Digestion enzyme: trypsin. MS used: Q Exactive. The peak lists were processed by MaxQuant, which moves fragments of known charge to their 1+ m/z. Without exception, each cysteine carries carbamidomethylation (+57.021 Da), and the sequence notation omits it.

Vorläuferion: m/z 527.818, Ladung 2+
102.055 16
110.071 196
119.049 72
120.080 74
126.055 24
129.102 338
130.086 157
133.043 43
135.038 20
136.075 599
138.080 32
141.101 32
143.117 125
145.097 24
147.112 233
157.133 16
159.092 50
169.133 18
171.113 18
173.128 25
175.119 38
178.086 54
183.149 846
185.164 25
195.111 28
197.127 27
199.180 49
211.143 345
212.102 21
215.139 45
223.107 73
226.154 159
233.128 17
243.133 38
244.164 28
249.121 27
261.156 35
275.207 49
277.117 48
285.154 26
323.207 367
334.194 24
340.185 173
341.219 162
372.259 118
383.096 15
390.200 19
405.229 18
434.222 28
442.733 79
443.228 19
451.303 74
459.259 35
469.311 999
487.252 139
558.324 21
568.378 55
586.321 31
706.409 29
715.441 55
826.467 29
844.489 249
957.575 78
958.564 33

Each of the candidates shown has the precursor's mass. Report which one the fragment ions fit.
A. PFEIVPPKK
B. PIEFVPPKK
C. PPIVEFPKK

PIEFVPPKK, listed as B. Matching the b and y ions to the spectrum gives 8 for A, 12 for B and 5 for C.

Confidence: secure
Fragment matches: 102.06 = Imm-E | 120.08 = Imm-F | 129.10 = y1-H2O | 130.09 = y1-NH3 | 147.11 = y1 | 169.13 = int(VP-CO) | 183.15 = a2 | 195.11 = int(PP) | 197.13 = int(VP) | 211.14 = b2 | 215.14 = int(IE-CO) | 226.15 = int(PK) | 243.13 = int(IE) | 249.12 = int(EF-CO) | 275.21 = y2 | 277.12 = int(EF) | 323.21 = int(PPK) | 340.19 = b3 | 372.26 = y3 | 390.20 = int(IEF) | 451.30 = y4-H2O | 459.26 = a4 | 469.31 = y4 | 487.25 = b4 | 558.32 = a5 | 568.38 = y5 | 586.32 = b5 | 715.44 = y6 | 844.49 = y7 | 957.58 = y8